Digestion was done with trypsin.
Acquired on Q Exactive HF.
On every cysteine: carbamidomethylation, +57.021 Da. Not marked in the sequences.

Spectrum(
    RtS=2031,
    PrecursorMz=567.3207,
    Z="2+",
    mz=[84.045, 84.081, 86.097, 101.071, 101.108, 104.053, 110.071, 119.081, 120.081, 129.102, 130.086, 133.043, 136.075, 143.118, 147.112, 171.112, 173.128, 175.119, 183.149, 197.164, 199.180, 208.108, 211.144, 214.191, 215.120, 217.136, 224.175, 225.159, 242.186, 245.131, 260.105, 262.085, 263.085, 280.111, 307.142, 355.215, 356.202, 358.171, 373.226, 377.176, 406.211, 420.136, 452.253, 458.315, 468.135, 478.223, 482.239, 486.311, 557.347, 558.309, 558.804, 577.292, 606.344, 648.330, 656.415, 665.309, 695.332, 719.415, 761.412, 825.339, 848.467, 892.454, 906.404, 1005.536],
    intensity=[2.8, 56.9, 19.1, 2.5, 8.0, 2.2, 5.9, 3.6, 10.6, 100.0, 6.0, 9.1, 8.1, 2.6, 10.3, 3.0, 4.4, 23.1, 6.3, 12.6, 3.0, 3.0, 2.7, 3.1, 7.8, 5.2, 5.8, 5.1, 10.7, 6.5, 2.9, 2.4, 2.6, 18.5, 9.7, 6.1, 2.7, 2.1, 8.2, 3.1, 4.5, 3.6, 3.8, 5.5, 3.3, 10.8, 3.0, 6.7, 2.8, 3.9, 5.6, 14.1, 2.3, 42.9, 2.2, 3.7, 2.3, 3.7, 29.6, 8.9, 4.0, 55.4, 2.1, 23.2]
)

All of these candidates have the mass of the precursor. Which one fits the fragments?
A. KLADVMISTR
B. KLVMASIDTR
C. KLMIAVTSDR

The answer is KLMIAVTSDR, option C. b and y ions with a match: 4 for A, 4 for B and 13 for C.

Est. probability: 0.99
Fragment ions:
84.081 imm K-NH3
86.097 imm L/I
101.108 a1
104.053 imm M
143.118 AV-CO internal
171.112 AV internal
175.119 y1
214.191 a2
217.136 LM-CO internal
224.175 b2-H2O
225.159 b2-NH3
242.186 b2
245.131 LM internal
355.215 b3-H2O
356.202 b3-NH3
373.226 b3
377.176 y3
458.315 a4
478.223 y4
486.311 b4
557.347 b5
558.309 prec-H2O^2
558.804 prec-NH3^2
577.292 y5
648.330 y6
656.415 b6
761.412 y7
892.454 y8
1005.536 y9
Another precursor seems to contribute: CFCCVVCK (2+, m/z 566.72): y1 147.112, y2 307.142, y3 406.211, b3 468.135, y5 665.309, y6 825.339